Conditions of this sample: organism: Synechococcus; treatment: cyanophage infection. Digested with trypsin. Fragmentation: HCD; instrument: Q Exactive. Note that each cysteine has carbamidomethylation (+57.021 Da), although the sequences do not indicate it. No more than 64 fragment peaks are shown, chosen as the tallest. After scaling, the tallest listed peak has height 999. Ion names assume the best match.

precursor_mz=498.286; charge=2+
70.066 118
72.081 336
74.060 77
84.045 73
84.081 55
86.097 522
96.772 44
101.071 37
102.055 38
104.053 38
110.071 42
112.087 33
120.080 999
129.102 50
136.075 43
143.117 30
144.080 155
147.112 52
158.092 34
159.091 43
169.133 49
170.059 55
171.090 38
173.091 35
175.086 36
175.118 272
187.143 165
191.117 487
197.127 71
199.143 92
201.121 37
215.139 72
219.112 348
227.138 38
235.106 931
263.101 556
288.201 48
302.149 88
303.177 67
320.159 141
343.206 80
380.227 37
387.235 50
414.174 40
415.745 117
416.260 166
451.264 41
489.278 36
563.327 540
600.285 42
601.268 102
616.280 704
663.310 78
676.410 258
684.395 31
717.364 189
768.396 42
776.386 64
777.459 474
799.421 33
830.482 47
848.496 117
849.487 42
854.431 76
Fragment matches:
m/z 175.118: y_1
m/z 303.177: y_2
m/z 416.260: y_3
m/z 563.327: y_4
m/z 676.410: y_5
m/z 777.459: y_6
m/z 848.496: y_7
m/z 219.112: b_2
m/z 320.159: b_3
m/z 158.092: y_1-17
m/z 380.227: y_6-18^2+
m/z 830.482: y_7-18
m/z 415.745: y_7-18^2+
m/z 302.149: b_3-18
m/z 191.117: a_2
m/z 489.278: precursor-18^2+
m/z 173.091: internal AT
m/z 187.143: internal TL-28
m/z 197.127: internal TL-18
m/z 215.139: internal TL
m/z 74.060: imm T
m/z 84.045: imm Q-17
m/z 86.097: imm L/I
m/z 101.071: imm Q
m/z 112.087: imm R-17
m/z 120.080: imm F
Candidate: FATLFLQR
Conf.: 0.99
Alternatives: none in contention
Modified residues: none | Elemental formula: C48H74N12O11 | Theoretical neutral mass: 994.5600 Da | Matched intensity: 54% | Order not fixed by the main ion series: none